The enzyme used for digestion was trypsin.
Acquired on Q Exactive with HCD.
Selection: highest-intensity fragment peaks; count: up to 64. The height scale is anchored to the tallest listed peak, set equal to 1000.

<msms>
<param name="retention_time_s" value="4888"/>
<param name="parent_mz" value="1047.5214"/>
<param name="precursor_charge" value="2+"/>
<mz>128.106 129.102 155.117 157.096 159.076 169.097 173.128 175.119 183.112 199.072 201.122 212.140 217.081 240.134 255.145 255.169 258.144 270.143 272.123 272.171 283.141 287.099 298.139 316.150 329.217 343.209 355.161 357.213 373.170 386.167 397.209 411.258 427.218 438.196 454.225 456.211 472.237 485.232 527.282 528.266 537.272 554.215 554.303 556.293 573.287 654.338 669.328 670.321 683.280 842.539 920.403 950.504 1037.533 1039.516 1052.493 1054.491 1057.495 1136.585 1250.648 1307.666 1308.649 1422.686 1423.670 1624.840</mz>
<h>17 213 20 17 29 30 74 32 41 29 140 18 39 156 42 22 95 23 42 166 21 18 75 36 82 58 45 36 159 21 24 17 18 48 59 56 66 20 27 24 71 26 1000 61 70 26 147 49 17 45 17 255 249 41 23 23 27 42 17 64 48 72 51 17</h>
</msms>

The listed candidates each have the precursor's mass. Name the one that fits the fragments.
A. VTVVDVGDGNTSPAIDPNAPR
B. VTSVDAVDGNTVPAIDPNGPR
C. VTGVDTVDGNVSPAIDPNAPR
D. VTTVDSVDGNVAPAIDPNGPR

Option: C; peptide: VTGVDTVDGNVSPAIDPNAPR. Matching the b and y ions to the spectrum gives 9 for A, 9 for B, 17 for C and 3 for D.

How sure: almost certain
Ion assignments: 129.102 int. GV-CO | 157.096 int. GV | 159.076 int. TG | 169.097 int. PA | 173.128 a2 | 175.119 y1 | 183.112 b2-H2O | 199.072 int. DT-H2O | 201.122 b2 | 217.081 int. DT | 240.134 b3-H2O | 255.145 y2-NH3 | 258.144 b3 | 272.123 int. GVD | 272.171 y2 | 283.141 int. PNA | 287.099 int. DGN | 298.139 int. VDT-H2O | 316.150 int. VDT | 329.217 a4 | 343.209 y3 | 357.213 b4 | 373.170 int. TGVD | 386.167 int. VDGN | 397.209 int. PAID | 454.225 b5-H2O | 472.237 b5 | 537.272 y5-NH3 | 554.303 y5 | 573.287 b6 | 654.338 y13^2 | 669.328 y6 | 950.504 y9 | 1037.533 y10 | 1039.516 b11-H2O | 1136.585 y11 | 1250.648 y12 | 1307.666 y13 | 1422.686 y14